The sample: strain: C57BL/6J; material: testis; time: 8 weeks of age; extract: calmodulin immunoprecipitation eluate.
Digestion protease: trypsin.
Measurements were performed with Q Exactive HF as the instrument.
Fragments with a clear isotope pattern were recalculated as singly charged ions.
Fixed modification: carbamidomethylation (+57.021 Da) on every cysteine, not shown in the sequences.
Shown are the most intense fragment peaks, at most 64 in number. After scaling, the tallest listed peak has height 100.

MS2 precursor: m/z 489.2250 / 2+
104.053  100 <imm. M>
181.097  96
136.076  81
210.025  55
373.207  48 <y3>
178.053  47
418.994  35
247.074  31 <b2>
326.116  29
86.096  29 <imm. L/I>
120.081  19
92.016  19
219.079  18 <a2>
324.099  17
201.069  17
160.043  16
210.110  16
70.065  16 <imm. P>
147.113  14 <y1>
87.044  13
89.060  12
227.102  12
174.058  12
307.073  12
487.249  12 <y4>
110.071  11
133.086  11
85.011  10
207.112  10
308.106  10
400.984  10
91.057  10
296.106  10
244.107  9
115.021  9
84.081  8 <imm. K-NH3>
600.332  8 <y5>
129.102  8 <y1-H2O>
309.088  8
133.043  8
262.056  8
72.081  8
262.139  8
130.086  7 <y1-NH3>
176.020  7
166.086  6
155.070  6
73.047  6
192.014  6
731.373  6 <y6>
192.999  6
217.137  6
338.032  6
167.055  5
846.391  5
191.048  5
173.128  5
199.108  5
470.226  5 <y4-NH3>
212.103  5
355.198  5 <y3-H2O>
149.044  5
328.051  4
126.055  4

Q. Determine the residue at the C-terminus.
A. K, lysine.

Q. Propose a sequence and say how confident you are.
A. MDMLNPEK
Conf.: 99%

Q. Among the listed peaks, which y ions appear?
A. y1, y3, y4, y5 and y6.